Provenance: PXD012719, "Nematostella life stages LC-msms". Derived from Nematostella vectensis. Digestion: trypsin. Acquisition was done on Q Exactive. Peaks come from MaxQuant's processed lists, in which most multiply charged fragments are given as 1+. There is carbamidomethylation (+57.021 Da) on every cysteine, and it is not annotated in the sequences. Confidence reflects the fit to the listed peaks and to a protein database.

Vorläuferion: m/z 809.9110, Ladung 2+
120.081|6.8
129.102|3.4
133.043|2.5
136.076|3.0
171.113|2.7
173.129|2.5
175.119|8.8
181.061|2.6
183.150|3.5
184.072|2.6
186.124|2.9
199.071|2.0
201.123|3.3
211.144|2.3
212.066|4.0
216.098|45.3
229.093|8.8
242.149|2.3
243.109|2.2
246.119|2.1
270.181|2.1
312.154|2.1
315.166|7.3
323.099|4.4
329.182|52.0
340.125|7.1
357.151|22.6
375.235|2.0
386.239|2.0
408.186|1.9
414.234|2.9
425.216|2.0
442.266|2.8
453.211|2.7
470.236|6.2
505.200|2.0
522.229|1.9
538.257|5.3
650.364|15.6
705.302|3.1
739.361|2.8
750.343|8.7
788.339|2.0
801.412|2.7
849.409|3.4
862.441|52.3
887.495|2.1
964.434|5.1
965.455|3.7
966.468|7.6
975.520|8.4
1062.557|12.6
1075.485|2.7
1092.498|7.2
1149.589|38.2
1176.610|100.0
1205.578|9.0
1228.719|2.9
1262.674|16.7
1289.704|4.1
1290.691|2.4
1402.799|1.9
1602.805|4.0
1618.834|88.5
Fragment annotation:
175.119  y1 +R
375.235  y3 +SL
650.364  y6 +GFA
862.441  y8 +PD
975.520  y9 +L
1062.557  y10 +S
1149.589  y11 +S
1262.674  y12 +L
229.093  b2 +NN
357.151  b3 +Q
470.236  b4 +L
212.066  b2-NH3
340.125  b3-NH3
453.211  b4-NH3
329.182  int QLS
120.081  imm(F)
ID: NNQLSSLPDGFASLR (almost certain)
PTMs: none
Theoretical neutral mass: 1617.8111 Da
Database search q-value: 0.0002
From protein: Leucine-rich repeat-containing protein 40 (NEMVEDRAFT_v1g159727, A7RKB1)
Residues whose order the peaks leave open: P8-D9, G10-A12, S13-L14